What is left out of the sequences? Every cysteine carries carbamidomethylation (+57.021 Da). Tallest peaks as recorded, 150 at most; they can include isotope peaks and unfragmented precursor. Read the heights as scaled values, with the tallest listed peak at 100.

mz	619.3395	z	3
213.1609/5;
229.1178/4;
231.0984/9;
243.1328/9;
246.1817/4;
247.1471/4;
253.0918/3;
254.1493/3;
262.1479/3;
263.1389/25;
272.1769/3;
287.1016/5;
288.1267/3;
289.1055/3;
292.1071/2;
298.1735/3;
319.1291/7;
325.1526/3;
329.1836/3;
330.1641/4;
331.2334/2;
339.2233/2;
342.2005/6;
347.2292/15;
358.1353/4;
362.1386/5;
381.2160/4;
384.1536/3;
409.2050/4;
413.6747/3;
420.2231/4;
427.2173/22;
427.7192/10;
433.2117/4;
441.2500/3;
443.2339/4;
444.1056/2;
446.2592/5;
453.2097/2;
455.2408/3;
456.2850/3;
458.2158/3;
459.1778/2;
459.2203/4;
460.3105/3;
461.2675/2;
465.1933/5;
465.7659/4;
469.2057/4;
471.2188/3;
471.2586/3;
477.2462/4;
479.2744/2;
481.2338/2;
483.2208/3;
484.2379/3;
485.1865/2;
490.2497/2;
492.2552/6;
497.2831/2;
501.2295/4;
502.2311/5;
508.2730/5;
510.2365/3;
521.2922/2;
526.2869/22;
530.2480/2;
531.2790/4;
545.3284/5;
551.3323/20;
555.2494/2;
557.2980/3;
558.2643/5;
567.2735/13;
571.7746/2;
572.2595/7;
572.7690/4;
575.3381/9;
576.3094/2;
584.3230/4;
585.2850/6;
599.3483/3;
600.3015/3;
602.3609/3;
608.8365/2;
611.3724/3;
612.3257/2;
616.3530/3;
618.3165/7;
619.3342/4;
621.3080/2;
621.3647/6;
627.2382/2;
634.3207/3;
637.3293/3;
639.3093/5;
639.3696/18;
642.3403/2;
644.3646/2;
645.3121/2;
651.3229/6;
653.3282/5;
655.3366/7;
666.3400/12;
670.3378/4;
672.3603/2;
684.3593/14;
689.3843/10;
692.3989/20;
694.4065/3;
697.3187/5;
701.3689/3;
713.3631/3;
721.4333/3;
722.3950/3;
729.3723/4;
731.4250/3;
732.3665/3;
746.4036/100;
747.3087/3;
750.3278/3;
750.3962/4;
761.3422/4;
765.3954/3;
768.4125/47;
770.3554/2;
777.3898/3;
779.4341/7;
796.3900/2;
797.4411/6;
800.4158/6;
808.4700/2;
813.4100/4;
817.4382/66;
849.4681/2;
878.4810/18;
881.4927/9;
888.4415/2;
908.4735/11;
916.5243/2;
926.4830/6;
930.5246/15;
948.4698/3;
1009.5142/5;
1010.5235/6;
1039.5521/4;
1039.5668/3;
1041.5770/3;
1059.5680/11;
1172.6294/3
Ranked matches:
  SAPSLEVLELAGNDITVK, 99%
Modifications: none | Formula: C81H138N20O29 | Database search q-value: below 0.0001 | Observed mass: 1854.997 Da
Interpreted peaks:
ion	m/z
VL internal	213.1609
EV internal	229.1178
LE internal	243.1328
y(2)	246.1817
PSL internal	298.1735
b(4)-H2O	325.1526
SLE internal	330.1641
LEV internal	342.2005
y(3)	347.2292
AGND internal	358.1353
PSLE internal	427.2173
y(4)	460.3105
y(9)^2+	465.7659
PSLEV internal	526.2869
b(6)-H2O	567.2735
y(5)	575.3381
b(6)	585.2850
precursor^3+	619.3342
PSLEVL internal	639.3696
b(7)-H2O	666.3400
y(6)-NH3	672.3603
b(7)	684.3593
y(6)	689.3843
y(7)-NH3	729.3723
y(7)	746.4036
b(8)-H2O	779.4341
b(8)	797.4411
y(8)-NH3	800.4158
y(8)	817.4382
y(16)^2+	849.4681
b(9)-H2O	908.4735
b(9)	926.4830
y(9)	930.5246
b(10)	1039.5668
y(10)	1059.5680

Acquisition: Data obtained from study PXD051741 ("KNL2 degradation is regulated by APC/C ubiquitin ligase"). Sampled organism(s): Arabidopsis thaliana. Experimental condition: extract: IgG bead affinity purification, in-gel tryptic digest. The digest was prepared with trypsin. MS used: maXis.